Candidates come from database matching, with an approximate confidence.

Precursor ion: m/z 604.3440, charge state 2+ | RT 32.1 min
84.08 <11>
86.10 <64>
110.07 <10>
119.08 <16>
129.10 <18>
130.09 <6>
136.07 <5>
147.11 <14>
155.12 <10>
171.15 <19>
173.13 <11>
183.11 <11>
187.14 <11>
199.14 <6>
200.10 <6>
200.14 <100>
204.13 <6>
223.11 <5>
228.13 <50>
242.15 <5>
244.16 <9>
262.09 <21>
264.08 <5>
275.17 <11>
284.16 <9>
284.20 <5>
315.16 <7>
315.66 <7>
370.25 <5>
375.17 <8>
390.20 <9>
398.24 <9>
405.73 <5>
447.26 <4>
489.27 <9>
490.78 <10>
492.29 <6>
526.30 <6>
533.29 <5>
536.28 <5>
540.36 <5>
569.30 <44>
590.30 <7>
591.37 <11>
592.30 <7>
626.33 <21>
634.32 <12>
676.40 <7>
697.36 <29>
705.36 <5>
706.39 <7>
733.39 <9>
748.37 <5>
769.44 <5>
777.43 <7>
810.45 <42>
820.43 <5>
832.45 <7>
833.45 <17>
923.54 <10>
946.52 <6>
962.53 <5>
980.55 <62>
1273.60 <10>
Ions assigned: imm(K-NH3) 84.08; imm(L/I) 86.10; imm(H) 110.07; y1-H2O 129.10; y1-NH3 130.09; y1 147.11; a2 200.14; y2 204.13; b2 228.13; y3 275.17; IGI internal 284.20; a4 370.25; y4 390.20; b4 398.24; y8(2+) 405.73; y5 489.27; y10(2+) 490.78; y6 626.33; y7 697.36; y8 810.45; y10 980.55
Interpretation: NIGIIAHVDAGK, probability 0.99
Molecular formula: C53H90N16O16; Error: +1.1 ppm; Explained intensity: 56%; Bond coverage: 9 of 11; Organism: Sordaria macrospora

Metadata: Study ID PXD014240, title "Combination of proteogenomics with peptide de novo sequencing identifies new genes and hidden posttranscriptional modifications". Sample species: Sordaria macrospora. Sample details: strain: R19027 (wild type); genotype: wild type; genome: PRJNA391581; material: mycelium; time: 7 days; medium: BMM liquid medium; method: trypsin digestion, pH 8. Cleavage enzyme: trypsin.